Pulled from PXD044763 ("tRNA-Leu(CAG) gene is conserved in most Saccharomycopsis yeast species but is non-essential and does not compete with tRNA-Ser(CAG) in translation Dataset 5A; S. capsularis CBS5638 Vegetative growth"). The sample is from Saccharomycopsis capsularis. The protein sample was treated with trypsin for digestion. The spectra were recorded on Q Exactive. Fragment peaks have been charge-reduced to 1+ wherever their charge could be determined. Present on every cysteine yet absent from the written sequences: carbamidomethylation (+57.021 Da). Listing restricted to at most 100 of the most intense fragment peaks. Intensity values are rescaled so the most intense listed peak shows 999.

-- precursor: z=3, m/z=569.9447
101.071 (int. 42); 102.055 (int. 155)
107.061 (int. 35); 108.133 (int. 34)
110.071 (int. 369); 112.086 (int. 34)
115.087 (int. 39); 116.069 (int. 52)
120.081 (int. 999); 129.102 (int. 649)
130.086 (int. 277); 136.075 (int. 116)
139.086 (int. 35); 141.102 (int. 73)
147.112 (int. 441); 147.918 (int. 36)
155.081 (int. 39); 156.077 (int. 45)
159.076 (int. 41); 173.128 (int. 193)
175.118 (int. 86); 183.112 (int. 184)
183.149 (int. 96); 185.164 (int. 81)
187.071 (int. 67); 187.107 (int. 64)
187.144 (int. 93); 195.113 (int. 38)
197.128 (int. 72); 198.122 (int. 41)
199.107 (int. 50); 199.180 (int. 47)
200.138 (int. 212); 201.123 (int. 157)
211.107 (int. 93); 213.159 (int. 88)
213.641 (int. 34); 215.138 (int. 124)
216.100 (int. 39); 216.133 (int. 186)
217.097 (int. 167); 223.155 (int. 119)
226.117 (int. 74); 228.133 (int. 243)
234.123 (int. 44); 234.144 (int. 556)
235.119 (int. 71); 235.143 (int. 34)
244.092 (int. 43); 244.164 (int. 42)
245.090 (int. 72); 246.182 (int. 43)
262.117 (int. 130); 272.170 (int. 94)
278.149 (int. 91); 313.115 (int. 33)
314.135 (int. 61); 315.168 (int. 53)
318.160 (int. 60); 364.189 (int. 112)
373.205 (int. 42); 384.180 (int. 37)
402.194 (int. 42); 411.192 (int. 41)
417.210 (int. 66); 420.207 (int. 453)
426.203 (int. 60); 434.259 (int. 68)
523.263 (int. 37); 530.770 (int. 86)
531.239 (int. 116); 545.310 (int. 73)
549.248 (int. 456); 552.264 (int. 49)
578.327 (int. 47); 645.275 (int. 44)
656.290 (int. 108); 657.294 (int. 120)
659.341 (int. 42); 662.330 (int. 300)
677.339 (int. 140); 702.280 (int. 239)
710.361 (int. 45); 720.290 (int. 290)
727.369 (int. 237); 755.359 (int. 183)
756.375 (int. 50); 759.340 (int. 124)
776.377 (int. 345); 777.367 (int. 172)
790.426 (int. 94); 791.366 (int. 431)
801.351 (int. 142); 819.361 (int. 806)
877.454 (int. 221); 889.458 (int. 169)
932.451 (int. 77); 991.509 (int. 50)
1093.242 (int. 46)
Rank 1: EM(ox)RETGVINLEGESK
Probability: 0.99
Close rivals: none found
Formula: C69H118N20O28S
Monoisotopic mass: 1706.8145 Da
Matched intensity: 47%
Source protein: ATP synthase subunit beta (DASC09_041120, A0AAV5QQN3)
Precursor neutral mass: 1706.812 Da
Annotated peaks: 102.06 is a1, 112.09 is imm(R-NH3), 129.10 is y1-H2O, 130.09 is y1-NH3, 147.11 is y1, 216.13 is y2-H2O, 217.10 is b3++, 234.14 is y2, 402.19 is y4-H2O, 420.21 is y4, 531.24 is y5-H2O, 549.25 is y5, 662.33 is y6, 702.28 is b6-H2O, 720.29 is b6, 759.34 is y7-NH3, 776.38 is y7, 791.37 is a7, 801.35 is b7-H2O, 819.36 is b7, 889.46 is y8, 932.45 is b8